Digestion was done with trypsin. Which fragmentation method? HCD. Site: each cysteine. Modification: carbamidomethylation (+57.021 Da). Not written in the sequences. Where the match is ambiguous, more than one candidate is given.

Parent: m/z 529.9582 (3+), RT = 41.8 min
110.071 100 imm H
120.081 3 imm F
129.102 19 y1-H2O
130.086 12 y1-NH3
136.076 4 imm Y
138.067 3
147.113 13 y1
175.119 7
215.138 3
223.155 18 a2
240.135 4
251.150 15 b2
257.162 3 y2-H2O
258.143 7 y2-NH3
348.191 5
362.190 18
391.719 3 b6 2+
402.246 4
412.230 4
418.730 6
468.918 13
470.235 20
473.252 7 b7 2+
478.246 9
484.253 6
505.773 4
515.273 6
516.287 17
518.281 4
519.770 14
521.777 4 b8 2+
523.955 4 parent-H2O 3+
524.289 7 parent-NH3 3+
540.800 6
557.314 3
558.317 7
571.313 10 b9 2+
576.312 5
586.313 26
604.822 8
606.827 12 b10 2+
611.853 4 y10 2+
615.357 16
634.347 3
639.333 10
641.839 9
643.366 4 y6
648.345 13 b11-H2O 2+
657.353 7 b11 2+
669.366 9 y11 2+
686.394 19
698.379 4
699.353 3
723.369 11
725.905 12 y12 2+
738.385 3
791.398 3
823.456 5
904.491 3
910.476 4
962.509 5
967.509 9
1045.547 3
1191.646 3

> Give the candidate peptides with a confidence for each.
{"HLDFLRYPVATQK": 0.99}

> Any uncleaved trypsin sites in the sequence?
missed=1; after R6.

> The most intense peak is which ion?
The peak at m/z 110.071 comes from imm H, that is, the immonium ion of histidine.

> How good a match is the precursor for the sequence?
We calculate m/z 529.9596, so the error is -2.6 ppm.

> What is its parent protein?
Microtubule-associated protein 1A (MAP1A, P78559, Homo sapiens), residues 285 to 297; the same sequence is also encoded elsewhere (other genes: 1).